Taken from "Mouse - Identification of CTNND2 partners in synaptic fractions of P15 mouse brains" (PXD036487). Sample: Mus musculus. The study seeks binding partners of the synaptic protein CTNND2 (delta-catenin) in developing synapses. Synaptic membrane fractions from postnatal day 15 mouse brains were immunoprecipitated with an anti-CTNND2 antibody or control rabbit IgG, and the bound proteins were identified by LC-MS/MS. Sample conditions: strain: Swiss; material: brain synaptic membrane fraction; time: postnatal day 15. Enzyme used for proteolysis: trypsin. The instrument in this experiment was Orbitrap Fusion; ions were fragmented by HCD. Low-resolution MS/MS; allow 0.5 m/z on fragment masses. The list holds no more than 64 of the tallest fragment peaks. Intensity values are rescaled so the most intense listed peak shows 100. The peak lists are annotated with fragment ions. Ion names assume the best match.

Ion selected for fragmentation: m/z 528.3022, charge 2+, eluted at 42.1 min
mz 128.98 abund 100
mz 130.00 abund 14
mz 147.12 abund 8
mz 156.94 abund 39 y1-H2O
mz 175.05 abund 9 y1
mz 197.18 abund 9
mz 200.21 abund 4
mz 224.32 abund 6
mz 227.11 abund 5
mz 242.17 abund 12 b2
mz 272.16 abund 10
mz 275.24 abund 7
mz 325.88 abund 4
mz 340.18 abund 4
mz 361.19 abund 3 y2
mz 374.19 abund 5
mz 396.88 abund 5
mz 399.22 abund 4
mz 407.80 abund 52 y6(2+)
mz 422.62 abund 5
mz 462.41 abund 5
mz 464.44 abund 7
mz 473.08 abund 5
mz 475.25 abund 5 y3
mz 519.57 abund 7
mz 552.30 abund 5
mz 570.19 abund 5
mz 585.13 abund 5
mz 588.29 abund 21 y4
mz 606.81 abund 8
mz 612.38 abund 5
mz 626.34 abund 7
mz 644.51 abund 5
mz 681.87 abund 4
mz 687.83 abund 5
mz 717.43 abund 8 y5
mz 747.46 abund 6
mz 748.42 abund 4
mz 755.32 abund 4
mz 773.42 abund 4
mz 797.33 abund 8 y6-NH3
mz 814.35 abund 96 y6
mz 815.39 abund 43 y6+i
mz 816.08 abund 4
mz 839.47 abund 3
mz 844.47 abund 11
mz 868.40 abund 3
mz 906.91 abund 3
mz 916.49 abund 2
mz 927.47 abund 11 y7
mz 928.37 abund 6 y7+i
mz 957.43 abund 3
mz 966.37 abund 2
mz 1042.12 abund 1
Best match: KLPELNWR 0.99
Modified residues: none; Matched intensity: 50%; Bond coverage: 7 of 7; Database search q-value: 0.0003; Protein match: Glycerol-3-phosphate acyltransferase 1, mitochondrial (Gpam, Q61586); Protein positions: 679-686; Species: Mus musculus